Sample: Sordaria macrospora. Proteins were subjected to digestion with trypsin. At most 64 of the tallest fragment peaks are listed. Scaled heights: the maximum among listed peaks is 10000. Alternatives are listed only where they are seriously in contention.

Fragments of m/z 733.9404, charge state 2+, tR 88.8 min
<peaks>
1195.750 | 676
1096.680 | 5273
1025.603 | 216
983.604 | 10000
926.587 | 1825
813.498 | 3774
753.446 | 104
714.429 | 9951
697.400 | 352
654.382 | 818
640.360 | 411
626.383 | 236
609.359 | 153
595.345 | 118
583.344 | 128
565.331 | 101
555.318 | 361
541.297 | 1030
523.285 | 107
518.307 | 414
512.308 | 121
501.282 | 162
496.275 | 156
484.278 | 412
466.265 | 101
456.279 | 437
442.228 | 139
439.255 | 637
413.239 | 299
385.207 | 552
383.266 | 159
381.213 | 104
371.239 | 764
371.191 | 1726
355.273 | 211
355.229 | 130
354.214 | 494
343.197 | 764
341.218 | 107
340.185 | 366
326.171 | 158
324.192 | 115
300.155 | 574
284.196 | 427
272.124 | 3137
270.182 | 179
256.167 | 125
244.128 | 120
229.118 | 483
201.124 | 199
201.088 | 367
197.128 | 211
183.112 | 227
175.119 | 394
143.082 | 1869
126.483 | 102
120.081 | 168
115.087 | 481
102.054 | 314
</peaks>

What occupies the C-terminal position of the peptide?
R (arginine).

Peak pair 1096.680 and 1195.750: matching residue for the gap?
Gap of 99.070 observed, consistent with residue mass 99.068 for valine (V).

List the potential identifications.
#1 AAEVLGLVPVFPVR	very strong

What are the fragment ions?
imm E 102.054; a2 115.087; imm F 120.081; b2 143.082; y1 175.119; internal-VP 197.128; internal-AE 201.088; internal-EV-CO 201.124; internal-EV 229.118; a3 244.128; internal-VLG 270.182; b3 272.124; internal-LGL 284.196; internal-AEV 300.155; a4 343.197; y3-NH3 354.214; b4 371.191; y3 371.239; internal-VLGL 383.266; internal-AEVL 413.239; a5 456.279; b5-H2O 466.265; b5 484.278; y4-NH3 501.282; y4 518.307; b6-H2O 523.285; b6 541.297; a7 626.383; b7 654.382; y6-NH3 697.400; y6 714.429; b8 753.446; y7 813.498; y8 926.587; y9 983.604; y10 1096.680; y11 1195.750

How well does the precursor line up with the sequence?
The error is +0.4 ppm relative to the theoretical m/z of 733.9401.

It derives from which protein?
OBG-type G domain-containing protein (SMACR_06550, A0A8S8ZW52), residues 329 to 342.